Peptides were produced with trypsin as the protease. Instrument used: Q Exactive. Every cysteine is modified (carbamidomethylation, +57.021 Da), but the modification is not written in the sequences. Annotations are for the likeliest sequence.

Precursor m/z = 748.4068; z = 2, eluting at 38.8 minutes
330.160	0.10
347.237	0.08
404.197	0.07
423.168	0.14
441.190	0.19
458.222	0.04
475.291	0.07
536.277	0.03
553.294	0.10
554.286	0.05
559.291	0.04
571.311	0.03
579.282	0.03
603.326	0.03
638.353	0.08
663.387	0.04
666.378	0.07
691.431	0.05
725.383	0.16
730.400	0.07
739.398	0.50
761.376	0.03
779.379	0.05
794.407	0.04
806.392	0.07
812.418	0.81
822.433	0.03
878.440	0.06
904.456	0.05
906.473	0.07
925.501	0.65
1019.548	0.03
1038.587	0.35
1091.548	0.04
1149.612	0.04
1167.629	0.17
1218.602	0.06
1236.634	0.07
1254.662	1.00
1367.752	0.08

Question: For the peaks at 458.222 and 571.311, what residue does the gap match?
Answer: With a residue mass of 113.084, leucine or isoleucine (L/I) matches the gap of 113.089.

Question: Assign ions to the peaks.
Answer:
475.291 y4
638.353 y5 +Y
725.383 y6 +S
812.418 y7 +S
925.501 y8 +I
1038.587 y9 +L
1167.629 y10 +E
1254.662 y11 +S
1367.752 y12 +L
458.222 b4
571.311 b5 +L
794.407 y7-H2O
1149.612 y10-H2O
554.286 b5-NH3
666.378 b6-H2O
1218.602 b11-H2O
739.398 prec-H2O 2+

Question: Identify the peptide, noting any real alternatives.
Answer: QLSELISSYQSLK
Conf.: almost certain, 99%

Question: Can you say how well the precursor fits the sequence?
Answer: Theoretical m/z = 748.4038, thus error = +4.1 ppm.

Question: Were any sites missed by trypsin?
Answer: No.